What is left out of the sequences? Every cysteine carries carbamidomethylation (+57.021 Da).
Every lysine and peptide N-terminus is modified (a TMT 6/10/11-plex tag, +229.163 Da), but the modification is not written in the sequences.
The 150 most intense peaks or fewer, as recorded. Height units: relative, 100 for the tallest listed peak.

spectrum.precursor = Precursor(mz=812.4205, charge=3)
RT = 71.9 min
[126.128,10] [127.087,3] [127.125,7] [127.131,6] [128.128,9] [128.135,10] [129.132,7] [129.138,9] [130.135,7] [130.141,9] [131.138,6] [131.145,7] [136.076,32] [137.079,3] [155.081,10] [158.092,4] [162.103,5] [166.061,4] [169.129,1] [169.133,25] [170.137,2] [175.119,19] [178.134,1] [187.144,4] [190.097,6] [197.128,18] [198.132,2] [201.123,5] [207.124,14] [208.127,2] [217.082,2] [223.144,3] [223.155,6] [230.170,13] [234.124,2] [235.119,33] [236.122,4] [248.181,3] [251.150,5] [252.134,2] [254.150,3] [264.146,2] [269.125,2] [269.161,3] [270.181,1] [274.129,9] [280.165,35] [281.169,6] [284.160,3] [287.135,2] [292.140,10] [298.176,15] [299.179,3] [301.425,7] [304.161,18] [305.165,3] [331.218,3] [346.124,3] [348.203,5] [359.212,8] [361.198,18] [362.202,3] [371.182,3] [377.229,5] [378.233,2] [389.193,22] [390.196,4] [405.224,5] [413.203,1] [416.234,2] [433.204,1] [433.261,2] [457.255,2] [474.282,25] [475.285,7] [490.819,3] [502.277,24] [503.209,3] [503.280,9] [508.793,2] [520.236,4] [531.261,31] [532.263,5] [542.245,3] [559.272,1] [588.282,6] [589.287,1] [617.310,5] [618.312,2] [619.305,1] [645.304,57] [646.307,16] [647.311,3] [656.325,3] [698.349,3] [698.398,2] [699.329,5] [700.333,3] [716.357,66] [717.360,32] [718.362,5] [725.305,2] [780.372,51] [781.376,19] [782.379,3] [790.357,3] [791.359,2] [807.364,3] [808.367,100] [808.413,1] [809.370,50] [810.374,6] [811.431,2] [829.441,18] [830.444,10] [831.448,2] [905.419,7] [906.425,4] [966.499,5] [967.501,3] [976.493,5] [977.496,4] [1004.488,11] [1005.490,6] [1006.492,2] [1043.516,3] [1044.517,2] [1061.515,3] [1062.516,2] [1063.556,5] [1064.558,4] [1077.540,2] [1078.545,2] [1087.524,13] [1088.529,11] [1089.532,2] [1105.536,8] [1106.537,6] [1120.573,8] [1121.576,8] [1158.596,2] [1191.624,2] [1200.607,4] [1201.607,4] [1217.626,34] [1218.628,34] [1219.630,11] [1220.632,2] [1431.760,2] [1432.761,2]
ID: EGDGGYPVTIPGPHLPVSEER (confident)
PTMs: only the fixed ones; Elemental formula: C105[13C]4H168N27[15N]O35; Calculated mass: 2434.2331 Da; Error: +2.7 ppm; Intensity explained: 88%; Backbone bonds with an ion: 20 of 20; Protein: Rho guanine nucleotide exchange factor 12 (Arhgef12, Q8R4H2); Protein's organism: Mus musculus; Measured neutral mass: 2434.240 Da
Assigned peaks: 175.119 [y1]; 304.161 [y2]; 433.204 [y3]; 520.236 [y4]; 619.305 [y5]; 716.357 [y6]; 829.441 [y7]; 966.499 [y8]; 1063.556 [y9]; 1120.573 [y10]; 1217.626 [y11]; 1431.760 [y13]; 359.212 [b1]; 416.234 [b2]; 531.261 [b3]; 588.282 [b4]; 645.304 [b5]; 808.367 [b6]; 905.419 [b7]; 1004.488 [b8]; 1105.536 [b9]; 1218.628 [b10]; 158.092 [y1-NH3]; 287.135 [y2-NH3]; 503.209 [y4-NH3]; 698.349 [y6-H2O]; 699.329 [y6-NH3]; 790.357 [b6-H2O]; 1087.524 [b9-H2O]; 1200.607 [b10-H2O]; 331.218 [a1]; 617.310 [a5]; 780.372 [a6]; 976.493 [a8]; 1077.540 [a9]; 127.087 [internal PG-CO]; 155.081 [internal PG]; 169.133 [internal PV-CO]; 197.128 [internal PV]; 201.123 [internal VT]; 207.124 [internal PH-CO]; 217.082 [internal SE]; 223.155 [internal HL-CO]; 235.119 [internal PH]; 251.150 [internal HL]; 252.134 [internal PGP]; 280.165 [internal PVT-H2O]; 284.160 [internal PVS]; 292.140 [internal GPH]; 298.176 [internal PVT]; 346.124 [internal SEE]; 348.203 [internal PHL]; 389.193 [internal PGPH]; 405.224 [internal GPHL]; 413.203 [internal PVSE]; 502.277 [internal PGPHL]; 542.245 [internal PVSEE]; 136.076 [imm Y]; 230.170 [intact tag]; 126.128 [reporter]; 127.125 [reporter]; 127.131 [reporter]; 128.128 [reporter]; 128.135 [reporter]; 129.132 [reporter]; 129.138 [reporter]; 130.135 [reporter]; 130.141 [reporter]; 131.138 [reporter]; 131.145 [reporter]; 137.079 [imm Y M+1]; 170.137 [internal PV-CO M+1]; 198.132 [internal PV M+1]; 208.127 [internal PH-CO M+1]; 236.122 [internal PH M+1]; 281.169 [internal PVT-H2O M+1]; 299.179 [internal PVT M+1]; 305.165 [y2 M+1]; 390.196 [internal PGPH M+1]; 503.280 [internal PGPHL M+1]; 532.263 [b3 M+1]; 589.287 [b4 M+1]; 618.312 [a5 M+1]; 646.307 [b5 M+1]; 647.311 [b5 M+2]; 700.333 [y6-NH3 M+1]; 717.360 [y6 M+1]; 718.362 [y6 M+2]; 781.376 [a6 M+1]; 782.379 [a6 M+2]; 791.359 [b6-H2O M+1]; 809.370 [b6 M+1]; 810.374 [b6 M+2]; 830.444 [y7 M+1]; 831.448 [y7 M+2]; 906.425 [b7 M+1]; 967.501 [y8 M+1]; 977.496 [a8 M+1]; 1005.490 [b8 M+1]; 1006.492 [b8 M+2]; 1064.558 [y9 M+1]; 1078.545 [a9 M+1]; 1088.529 [b9-H2O M+1]; 1089.532 [b9-H2O M+2]; 1106.537 [b9 M+1]; 1121.576 [y10 M+1]; 1201.607 [b10-H2O M+1]; 1219.630 [b10 M+1]; 1220.632 [b10 M+2]; 1432.761 [y13 M+1]

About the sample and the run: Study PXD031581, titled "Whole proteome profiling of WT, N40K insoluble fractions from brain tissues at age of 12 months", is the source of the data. The sample was taken from Mus musculus. Sample details: run type: fraction series; material: hippocampus; time: 12 months of age; extract: RIPA-insoluble fraction (8 M urea, 2% SDS); tmt mix: wild type and N40K transgenic; fraction: 30. Enzyme: trypsin. Measured on Q Exactive HF (HCD).